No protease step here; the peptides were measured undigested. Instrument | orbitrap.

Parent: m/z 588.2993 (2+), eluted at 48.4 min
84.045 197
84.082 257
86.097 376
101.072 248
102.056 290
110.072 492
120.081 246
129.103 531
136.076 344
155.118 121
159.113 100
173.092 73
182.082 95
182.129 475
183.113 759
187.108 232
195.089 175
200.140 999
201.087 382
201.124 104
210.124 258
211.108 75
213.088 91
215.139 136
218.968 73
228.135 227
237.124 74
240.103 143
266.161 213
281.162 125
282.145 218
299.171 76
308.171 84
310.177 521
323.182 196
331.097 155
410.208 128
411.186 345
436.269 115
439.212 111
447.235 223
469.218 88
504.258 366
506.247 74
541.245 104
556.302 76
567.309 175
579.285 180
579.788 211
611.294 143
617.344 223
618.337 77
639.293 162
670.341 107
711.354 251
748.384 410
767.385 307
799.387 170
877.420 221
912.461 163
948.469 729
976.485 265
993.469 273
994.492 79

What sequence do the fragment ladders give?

For the precursor at m/z 588.2993 in charge state 2+, the neutral mass is 1174.584 Da.

y ladder (C-terminus first), start = water + proton (19.018):
y1 182.082: +163.064 = Y
y2 310.177: +128.095 = K
y3 447.235: +137.058 = H
y4 504.258: +57.023 = G
y5 617.344: +113.086 = L/I
y6 748.384: +131.040 = M
y7 877.420: +129.036 = E
y8 948.469: +71.049 = A
Step from the last y ion to MH+: 227.12 = perhaps A + R, or L/I + N, or Q + V (order unknown)

Starting from a proton (1.007), the b series reads from the N-terminus:
b2 228.135: +227.128 = perhaps A + R, or L/I + N, or Q + V (order unknown)
b3 299.171: +71.036 = A

Reading, N- to C-terminus: {227.128}AEMLGHKY (unresolved stretches are given as masses). L = Leu or Ile.

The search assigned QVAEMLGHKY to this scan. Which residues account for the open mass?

QV weighs 227.127, for the gap of 227.128.
Peptide mass: 1174.580 Da (calculated).

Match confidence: 99%
Annotated peaks:
84.05 → imm. E-H2O
84.08 → imm. K-NH3
86.10 → imm. L/I
101.07 → a1
102.06 → imm. E
110.07 → imm. H
136.08 → imm. Y
173.09 → internal AE-CO
182.08 → y1
195.09 → internal GH
200.14 → a2
201.09 → internal AE
210.12 → b2-H2O
211.11 → b2-NH3
228.14 → b2
266.16 → internal HK
281.16 → b3-H2O
282.15 → b3-NH3
299.17 → b3
308.17 → internal LGH
310.18 → y2
323.18 → internal GHK
410.21 → b4-H2O
411.19 → b4-NH3
436.27 → internal LGHK
439.21 → y7++
447.24 → y3
504.26 → y4
541.25 → b5-H2O
579.79 → precursor-NH3++
617.34 → y5
711.35 → b7-H2O
748.38 → y6
877.42 → y7
948.47 → y8